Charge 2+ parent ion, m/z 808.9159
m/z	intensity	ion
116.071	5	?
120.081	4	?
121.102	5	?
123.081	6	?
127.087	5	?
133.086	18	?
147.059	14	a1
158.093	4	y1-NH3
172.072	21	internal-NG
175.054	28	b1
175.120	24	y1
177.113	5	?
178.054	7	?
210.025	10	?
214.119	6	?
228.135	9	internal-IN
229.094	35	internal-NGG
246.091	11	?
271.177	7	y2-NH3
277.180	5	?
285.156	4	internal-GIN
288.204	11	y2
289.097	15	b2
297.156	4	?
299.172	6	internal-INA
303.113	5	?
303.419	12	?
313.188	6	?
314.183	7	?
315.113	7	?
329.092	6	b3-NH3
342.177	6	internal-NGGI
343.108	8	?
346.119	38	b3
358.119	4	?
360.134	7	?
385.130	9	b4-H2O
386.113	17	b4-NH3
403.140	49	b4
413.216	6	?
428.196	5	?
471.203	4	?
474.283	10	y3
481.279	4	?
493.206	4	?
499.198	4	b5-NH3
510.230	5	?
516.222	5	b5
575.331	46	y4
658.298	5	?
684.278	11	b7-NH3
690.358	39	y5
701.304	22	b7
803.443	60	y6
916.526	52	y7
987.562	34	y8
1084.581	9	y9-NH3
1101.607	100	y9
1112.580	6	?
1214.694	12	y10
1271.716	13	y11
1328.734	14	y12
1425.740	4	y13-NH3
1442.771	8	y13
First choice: [Carbamyl]-MNGGINALLDTWIR
Chance of being right: 0.85
Chemical formula: C70H113N21O21S
Monoisotopic mass: 1615.8141 Da
Error: +2.0 ppm
Explained intensity: 80%
Backbone bonds with an ion: 13 of 13
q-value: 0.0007
Source protein: Nitrite oxidoreductase, alpha subunit (nxrA, A0A0S4KRS1)
Measured neutral mass: 1615.817 Da
Order not fixed by the main ion series: none

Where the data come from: The sample was sourced from Candidatus Nitrospira inopinata. Protein cleavage by trypsin. Fragmentation by HCD; spectra measured on Q Exactive HF.